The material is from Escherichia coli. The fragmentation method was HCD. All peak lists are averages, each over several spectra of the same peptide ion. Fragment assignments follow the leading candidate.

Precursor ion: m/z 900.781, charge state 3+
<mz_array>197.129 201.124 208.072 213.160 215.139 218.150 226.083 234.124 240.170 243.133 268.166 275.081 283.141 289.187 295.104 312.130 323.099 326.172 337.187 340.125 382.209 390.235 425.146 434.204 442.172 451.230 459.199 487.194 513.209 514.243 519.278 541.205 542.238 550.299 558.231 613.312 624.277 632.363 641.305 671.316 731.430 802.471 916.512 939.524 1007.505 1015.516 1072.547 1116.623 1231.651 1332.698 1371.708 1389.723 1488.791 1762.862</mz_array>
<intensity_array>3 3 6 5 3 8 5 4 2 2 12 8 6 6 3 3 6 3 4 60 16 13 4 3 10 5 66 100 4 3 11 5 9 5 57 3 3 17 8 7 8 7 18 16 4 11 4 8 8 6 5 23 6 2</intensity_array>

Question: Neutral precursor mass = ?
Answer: 2699.321 Da [(m/z − 1.00728) × 3].

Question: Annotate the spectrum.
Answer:
  201.12 y2-NH3
  208.07 b2-H2O
  213.16 internal-VL
  215.14 internal-LE-CO
  218.15 y2
  226.08 b2
  243.13 internal-LE
  268.17 internal-PAV
  275.08 internal-NC[+57.0215]
  289.19 y3
  312.13 a3
  323.10 b3-NH3
  340.13 b3
  382.21 internal-PAVN
  390.24 y4
  459.20 a4
  487.19 b4
  519.28 y5
  541.21 b5-NH3
  542.24 internal-PAVNC[+57.0215]
  550.30 y11-NH3^2+
  558.23 b5
  632.36 y6
  641.31 internal-PAVNC[+57.0215]V
  671.32 b6
  731.43 y7
  802.47 y8
  916.51 y9
  1015.52 y20^2+
  1116.62 y11
  1231.65 y12
  1332.70 y13
  1371.71 y14-H2O
  1389.72 y14
  1488.79 y15
  1762.86 y17

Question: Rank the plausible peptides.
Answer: E[-18.0106]NNFALPAVNC[+57.0215]VGTDSINAVLETAAK
Assignment confidence: confident
Lower-ranked matches: nothing close

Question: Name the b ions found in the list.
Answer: b2, b3, b4, b5 and b6.